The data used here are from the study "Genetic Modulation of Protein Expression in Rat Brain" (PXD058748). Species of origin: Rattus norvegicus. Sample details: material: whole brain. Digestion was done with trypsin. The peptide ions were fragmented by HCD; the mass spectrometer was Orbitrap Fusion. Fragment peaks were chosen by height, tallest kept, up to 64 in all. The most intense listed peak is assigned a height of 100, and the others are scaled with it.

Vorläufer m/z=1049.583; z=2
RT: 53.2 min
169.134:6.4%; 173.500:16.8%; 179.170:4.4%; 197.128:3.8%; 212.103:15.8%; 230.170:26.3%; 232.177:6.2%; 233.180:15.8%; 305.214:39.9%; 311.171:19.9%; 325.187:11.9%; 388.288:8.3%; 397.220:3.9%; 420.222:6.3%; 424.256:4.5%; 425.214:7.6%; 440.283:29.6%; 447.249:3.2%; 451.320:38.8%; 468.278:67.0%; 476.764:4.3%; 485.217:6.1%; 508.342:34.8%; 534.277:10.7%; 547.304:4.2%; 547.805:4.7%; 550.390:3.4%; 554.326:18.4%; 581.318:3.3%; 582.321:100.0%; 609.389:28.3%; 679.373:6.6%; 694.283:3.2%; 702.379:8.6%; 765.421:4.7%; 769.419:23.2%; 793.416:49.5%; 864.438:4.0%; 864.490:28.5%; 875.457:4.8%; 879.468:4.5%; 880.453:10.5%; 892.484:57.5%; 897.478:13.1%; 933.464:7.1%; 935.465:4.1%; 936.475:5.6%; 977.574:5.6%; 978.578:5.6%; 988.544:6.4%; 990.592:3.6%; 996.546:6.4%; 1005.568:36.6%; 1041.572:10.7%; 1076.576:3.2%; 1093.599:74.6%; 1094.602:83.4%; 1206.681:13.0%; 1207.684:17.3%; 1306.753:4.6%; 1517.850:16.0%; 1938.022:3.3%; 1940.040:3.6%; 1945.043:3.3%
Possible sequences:
  [+304.2071]-YNPNVLPVQC[+57.0215]TGK[+304.2071] (confident)
Modifications: a TMTpro tag on the N-terminus, carbamidomethylation on C10 and a TMTpro tag on K13 | Calculated mass: 2097.1538 Da | Share of listed intensity explained: 82% | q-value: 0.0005 | Source protein: Sodium/potassium-transporting ATPase subunit beta-1 (Atp1b1, P07340) | Position in protein: 205-217 | Observed mass: 2097.151 Da
Peak assignments: 582.321: b2+; 1094.602: y7+ iso1; 1093.599: y7+; 468.278: b1+; 892.484: b5+; 793.416: b4+; 305.214: intact tag; 451.320: y1+; 1005.568: b6+; 508.342: y2+; 440.283: a1+; 864.490: a5+; 609.389: y3+; 769.419: y4+; 311.171: internal PNV; 554.326: a2+; 1207.684: y8+ iso1; 212.103: internal NP; 897.478: y5+; 1206.681: y8+; 325.187: internal PVQ; 880.453: y5-NH3+; 425.214: internal NPNV; 679.373: b3+; 169.134: internal PV-CO; 996.546: y6+; 988.544: b6-NH3+; 485.217: internal PVQC[+57.0215]; 978.578: a6+ iso1; 977.574: a6+; 875.457: b5-NH3+; 547.805: y7++ iso1; 765.421: a4+; 879.468: y5-H2O+; 424.256: internal PNVL; 547.304: y7++; 197.128: internal PV; 1076.576: y7-NH3+